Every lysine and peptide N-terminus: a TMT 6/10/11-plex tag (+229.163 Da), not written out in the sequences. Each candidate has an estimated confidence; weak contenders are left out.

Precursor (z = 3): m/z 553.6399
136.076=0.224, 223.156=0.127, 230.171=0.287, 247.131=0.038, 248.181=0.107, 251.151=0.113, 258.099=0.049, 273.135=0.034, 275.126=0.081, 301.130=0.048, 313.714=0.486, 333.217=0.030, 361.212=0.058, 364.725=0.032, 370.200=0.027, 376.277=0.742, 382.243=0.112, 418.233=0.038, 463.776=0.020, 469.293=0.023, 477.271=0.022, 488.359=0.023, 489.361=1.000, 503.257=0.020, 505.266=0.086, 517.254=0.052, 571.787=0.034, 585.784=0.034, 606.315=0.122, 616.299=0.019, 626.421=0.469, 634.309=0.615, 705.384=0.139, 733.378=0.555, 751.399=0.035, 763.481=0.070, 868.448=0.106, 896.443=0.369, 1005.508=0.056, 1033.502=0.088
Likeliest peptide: MGSEVYHHLK, 0.99
Bond coverage: 9 of 9
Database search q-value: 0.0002
Species: Drosophila melanogaster
Observed mass: 1657.898 Da
Assigned peaks:
376.277 → y1
489.361 → y2
626.421 → y3
313.714 → y3²⁺
763.481 → y4
382.243 → y4²⁺
463.776 → y5²⁺
361.212 → b1
418.233 → b2
505.266 → b3
634.309 → b4
733.378 → b5
896.443 → b6
1033.502 → b7
517.254 → b7²⁺
585.784 → b8²⁺
616.299 → b4-H2O
333.217 → a1
477.271 → a3
606.315 → a4
705.384 → a5
868.448 → a6
1005.508 → a7
223.156 → internal HL-CO
247.131 → internal HH-CO
251.151 → internal HL
273.135 → internal YH-CO
275.126 → internal HH
301.130 → internal YH
136.076 → imm Y
230.171 → tag ion

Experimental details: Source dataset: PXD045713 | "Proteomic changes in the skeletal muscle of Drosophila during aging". Species sampled: Drosophila melanogaster. Sample details: run type: fraction series; strain: w1118; material: thorax (skeletal muscle), male; mixed conditions: age 1 week and 8 weeks; fraction: 9. Enzyme: trypsin. Setup: Orbitrap Fusion, HCD.